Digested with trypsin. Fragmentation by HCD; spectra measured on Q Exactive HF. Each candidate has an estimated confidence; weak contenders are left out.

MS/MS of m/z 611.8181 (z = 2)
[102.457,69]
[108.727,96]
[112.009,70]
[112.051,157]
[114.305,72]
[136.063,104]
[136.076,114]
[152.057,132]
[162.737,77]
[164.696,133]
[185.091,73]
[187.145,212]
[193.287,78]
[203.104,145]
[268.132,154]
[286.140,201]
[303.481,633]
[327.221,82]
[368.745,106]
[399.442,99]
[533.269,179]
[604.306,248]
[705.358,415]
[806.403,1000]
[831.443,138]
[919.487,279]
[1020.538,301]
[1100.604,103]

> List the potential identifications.
1. TTTITTASSSPR (high)

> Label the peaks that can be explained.
806.403 is y8, 705.358 is y7, 1020.538 is y10, 919.487 is y9, 604.306 is y6, 286.140 is b3-H2O, 533.269 is y5, 203.104 is b2, 185.091 is b2-H2O

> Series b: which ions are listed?
b2.